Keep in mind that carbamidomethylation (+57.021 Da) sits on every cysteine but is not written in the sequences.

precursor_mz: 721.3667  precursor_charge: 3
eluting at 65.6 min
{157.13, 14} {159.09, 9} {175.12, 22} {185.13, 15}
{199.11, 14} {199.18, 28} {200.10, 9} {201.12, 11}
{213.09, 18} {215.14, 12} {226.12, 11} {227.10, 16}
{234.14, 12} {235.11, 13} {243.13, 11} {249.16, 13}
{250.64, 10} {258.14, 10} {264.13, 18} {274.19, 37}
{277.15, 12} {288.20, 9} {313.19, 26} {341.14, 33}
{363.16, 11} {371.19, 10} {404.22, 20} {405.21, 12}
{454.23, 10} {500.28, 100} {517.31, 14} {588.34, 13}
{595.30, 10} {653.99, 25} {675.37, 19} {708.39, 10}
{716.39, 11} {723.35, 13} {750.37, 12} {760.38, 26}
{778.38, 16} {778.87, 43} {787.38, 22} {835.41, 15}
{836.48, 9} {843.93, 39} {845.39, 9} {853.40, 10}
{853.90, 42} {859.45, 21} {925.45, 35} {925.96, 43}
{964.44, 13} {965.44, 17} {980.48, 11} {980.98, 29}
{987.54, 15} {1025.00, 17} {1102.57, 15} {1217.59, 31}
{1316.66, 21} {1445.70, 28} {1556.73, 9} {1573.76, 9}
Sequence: LAQYIQQ[Deamidated]VDDKVNQELEK - confident, 98%
Mods: deamidation on Q7
Formula: C94H152N24O34
Calculated mass: 2161.0903 Da
Share of listed intensity explained: 51%
Observed mass: 2161.078 Da
Order not shown by the fragments: N13-K18
Fragment assignments:
- 760.38: y6
- 859.45: y7
- 987.54: y8
- 1102.57: y9
- 1217.59: y10
- 1316.66: y11
- 1445.70: y12
- 723.35: y12^2
- 1573.76: y13
- 787.38: y13^2
- 843.93: y14^2
- 925.45: y15^2
- 1025.00: y17^2
- 185.13: b2
- 313.19: b3
- 258.14: y2-H2O
- 1556.73: y13-NH3
- 778.38: y13-H2O^2
- 778.87: y13-NH3^2
- 835.41: y14-NH3^2
- 980.48: y16-H2O^2
- 980.98: y16-NH3^2
- 750.37: b13-NH3^2
- 157.13: a2
- 200.10: int(AQ)
- 215.14: int(EL-CO)
- 243.13: int(EL)
- 249.16: int(YI-CO)
- 277.15: int(YI)
- 363.16: int(AQY)
- 371.19: int(IQQ[Deamidated])
- 405.21: int(QYI)
- 925.96: y15^2+i

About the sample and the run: Cleavage enzyme: trypsin. Acquisition details: instrument Orbitrap Fusion Lumos, fragmentation HCD.